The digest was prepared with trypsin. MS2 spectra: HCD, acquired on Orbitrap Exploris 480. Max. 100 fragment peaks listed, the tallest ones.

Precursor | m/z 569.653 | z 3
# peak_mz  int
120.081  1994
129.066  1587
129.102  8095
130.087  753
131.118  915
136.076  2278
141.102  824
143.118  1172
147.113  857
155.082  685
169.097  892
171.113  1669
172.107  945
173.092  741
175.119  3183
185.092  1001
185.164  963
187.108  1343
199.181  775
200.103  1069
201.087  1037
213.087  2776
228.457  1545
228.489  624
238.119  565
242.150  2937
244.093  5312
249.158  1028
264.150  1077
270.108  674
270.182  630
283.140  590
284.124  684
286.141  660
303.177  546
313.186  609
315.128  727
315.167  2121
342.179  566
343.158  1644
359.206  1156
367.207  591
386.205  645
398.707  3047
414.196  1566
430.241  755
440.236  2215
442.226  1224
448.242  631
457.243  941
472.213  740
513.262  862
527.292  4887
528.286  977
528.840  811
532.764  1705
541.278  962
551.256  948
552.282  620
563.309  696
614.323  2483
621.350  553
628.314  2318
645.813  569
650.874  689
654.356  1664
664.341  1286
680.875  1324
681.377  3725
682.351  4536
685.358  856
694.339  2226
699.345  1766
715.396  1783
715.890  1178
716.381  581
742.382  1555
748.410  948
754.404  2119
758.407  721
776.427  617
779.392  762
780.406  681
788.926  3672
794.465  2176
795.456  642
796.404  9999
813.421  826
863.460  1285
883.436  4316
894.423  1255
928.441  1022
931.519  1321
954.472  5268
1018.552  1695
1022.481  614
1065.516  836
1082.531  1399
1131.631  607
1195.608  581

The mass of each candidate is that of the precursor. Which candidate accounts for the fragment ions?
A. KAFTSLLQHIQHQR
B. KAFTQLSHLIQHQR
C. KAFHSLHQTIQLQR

Answer B: KAFTQLSHLIQHQR.

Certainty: 99%
Assignments:
120.081 → F immonium
175.119 → y1
303.177 → y2
430.241 → b4-H2O
440.236 → y3
448.242 → b8-H2O 2+
457.243 → b8 2+
621.350 → y10-H2O 2+
680.875 → y11 2+
681.377 → y5
754.404 → y12 2+
776.427 → b7
794.465 → y6
931.519 → y7
1018.552 → y8
1131.631 → y9
Probable co-eluting peptide: EARDPLPDAGASPAPSR, 3+, precursor 569.62. Ions: b2 201.087, b4 472.213, y5 527.292, y6 614.323, b6 682.351, y7 685.358, y8 742.382, y9 813.421, y10 928.441, b10 1022.481